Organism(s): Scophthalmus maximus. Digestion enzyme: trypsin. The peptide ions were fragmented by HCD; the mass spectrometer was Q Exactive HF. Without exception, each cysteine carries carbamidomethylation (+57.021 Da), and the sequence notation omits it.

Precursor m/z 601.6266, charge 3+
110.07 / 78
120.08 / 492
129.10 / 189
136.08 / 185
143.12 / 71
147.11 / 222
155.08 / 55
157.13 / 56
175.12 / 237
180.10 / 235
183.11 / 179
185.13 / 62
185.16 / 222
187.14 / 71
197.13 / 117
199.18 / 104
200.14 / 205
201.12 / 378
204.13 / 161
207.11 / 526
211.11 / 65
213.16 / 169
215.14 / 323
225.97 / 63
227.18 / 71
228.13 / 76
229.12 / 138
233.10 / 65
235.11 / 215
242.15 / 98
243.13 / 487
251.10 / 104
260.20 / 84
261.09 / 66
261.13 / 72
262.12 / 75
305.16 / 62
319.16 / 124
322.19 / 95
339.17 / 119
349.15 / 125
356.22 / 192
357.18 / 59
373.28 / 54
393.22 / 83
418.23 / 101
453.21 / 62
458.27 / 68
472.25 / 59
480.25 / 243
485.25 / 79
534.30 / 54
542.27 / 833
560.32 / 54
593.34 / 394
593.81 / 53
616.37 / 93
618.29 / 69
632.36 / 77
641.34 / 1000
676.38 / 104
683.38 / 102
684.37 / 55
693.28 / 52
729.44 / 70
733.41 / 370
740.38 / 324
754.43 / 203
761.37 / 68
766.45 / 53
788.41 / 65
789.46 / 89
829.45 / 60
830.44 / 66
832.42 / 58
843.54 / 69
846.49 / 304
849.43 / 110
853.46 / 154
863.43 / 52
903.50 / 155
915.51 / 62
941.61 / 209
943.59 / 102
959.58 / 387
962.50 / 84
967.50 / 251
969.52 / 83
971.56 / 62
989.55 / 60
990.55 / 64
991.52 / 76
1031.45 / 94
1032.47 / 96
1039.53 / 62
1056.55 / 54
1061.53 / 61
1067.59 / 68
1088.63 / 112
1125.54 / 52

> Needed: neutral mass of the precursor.
Applying (m/z − 1.00728) × 3 yields 1801.858 Da.

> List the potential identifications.
1. EVQNFESNTLVGYFR: confident, 99%

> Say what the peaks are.
m/z 175.12: y1
m/z 322.19: y2
m/z 485.25: y3
m/z 542.27: y4
m/z 641.34: y5
m/z 754.43: y6
m/z 969.52: y8
m/z 1056.55: y9
m/z 229.12: b2
m/z 357.18: b3
m/z 618.29: b5
m/z 305.16: y2-NH3
m/z 1039.53: y9-NH3
m/z 211.11: b2-H2O
m/z 339.17: b3-H2O
m/z 453.21: b4-H2O
m/z 1031.45: b9-H2O
m/z 201.12: a2
m/z 120.08: immonium F
m/z 136.08: immonium Y
Further peaks fit a co-eluting peptide: SFNLM[+15.9949]LSAFR, charge 2, m/z 601.31; its peaks: b2 235.11, b3 349.15, y3 393.22, y4 480.25, y5 593.34, y6 740.38, y7 853.46, y8 967.50